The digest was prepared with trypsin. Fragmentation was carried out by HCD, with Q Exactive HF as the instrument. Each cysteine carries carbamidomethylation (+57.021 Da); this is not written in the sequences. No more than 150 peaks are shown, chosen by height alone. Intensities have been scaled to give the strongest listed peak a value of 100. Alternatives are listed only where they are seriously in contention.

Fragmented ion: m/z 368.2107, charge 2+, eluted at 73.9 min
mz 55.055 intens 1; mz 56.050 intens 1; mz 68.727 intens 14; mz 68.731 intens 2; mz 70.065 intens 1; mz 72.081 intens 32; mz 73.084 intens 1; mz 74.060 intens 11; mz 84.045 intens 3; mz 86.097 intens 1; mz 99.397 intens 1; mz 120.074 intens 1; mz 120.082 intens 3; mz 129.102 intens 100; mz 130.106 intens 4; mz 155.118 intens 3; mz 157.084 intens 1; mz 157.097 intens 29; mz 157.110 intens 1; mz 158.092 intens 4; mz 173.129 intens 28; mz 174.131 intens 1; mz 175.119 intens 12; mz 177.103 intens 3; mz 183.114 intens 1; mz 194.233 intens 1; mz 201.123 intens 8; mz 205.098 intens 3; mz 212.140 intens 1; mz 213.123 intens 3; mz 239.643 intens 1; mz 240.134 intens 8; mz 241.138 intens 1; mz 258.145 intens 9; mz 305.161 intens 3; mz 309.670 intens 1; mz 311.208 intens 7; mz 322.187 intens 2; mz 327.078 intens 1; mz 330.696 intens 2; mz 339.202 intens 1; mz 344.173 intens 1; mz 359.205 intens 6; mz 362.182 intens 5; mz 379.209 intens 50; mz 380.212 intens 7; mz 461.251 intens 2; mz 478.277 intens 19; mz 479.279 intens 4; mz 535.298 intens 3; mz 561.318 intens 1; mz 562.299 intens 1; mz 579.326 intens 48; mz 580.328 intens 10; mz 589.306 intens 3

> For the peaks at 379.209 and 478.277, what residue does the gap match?
The interval measures 99.068 and matches valine (V), residue mass 99.068.

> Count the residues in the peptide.
7 residues in total.

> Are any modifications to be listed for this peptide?
No reportable modification.

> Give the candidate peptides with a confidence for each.
GVTVGFR - 0.99

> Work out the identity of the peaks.
72.081 [imm(V)] | 73.084 [imm(V) 13C] | 74.060 [imm(T)] | 120.082 [imm(F)] | 129.102 [a2] | 130.106 [a2 13C] | 157.097 [b2] | 157.110 [y1-H2O] | 158.092 [y1-NH3] | 173.129 [internal VT-CO] | 174.131 [internal VT-CO 13C] | 175.119 [y1] | 177.103 [internal GF-CO] | 183.114 [internal VT-H2O] | 201.123 [internal VT] | 205.098 [internal GF] | 239.643 [y4^2] | 240.134 [b3-H2O] | 241.138 [b3-H2O 13C] | 258.145 [b3] | 305.161 [y2-NH3] | 322.187 [y2] | 330.696 [y6-H2O^2] | 339.202 [b4-H2O] | 359.205 [p-H2O^2] | 362.182 [y3-NH3] | 379.209 [y3] | 380.212 [y3 13C] | 461.251 [y4-NH3] | 478.277 [y4] | 479.279 [y4 13C] | 561.318 [y5-H2O] | 562.299 [y5-NH3] | 579.326 [y5] | 580.328 [y5 13C]

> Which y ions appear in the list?
y1, y2, y3, y4 and y5.

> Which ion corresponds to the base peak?
m/z 129.102 is labelled a2, which refers to the first 2 residues (GV), charge 1+, minus CO.

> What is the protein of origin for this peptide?
Large ribosomal subunit protein uL6 (rpl-9, Q95Y90), residues 81 to 87.